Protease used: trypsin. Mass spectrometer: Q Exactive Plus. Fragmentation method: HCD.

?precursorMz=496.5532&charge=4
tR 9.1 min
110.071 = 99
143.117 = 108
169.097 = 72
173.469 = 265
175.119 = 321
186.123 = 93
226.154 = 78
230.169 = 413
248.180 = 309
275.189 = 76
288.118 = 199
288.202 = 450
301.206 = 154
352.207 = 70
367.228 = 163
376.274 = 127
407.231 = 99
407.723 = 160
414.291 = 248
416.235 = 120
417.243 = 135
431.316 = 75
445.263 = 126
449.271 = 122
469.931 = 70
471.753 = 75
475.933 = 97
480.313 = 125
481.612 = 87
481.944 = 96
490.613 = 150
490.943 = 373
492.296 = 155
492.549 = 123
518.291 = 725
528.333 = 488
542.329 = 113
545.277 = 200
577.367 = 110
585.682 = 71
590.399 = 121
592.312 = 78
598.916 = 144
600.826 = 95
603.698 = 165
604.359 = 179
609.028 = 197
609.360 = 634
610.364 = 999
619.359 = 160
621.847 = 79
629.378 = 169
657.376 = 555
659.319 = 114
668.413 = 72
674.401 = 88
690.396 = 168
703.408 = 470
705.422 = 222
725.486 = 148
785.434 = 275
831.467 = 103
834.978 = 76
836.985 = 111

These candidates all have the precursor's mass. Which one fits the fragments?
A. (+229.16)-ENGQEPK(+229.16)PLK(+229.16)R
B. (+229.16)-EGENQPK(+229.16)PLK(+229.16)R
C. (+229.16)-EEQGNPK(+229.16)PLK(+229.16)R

Option B: (+229.16)-EGENQPK(+229.16)PLK(+229.16)R. In terms of matched b and y ions, the counts are 5 for A, 8 for B and 5 for C.

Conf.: 0.99
Peaks accounted for:
mz,ion
175.119,y1
230.169,whole tag
416.235,b2
480.313,y8+++
492.296,precursor-NH3++++
492.549,precursor-NH3++++ isotope
542.329,y10+++
545.277,b3
590.399,y6-NH3++
598.916,y6++
603.698,b10+++
659.319,b4
725.486,y4-NH3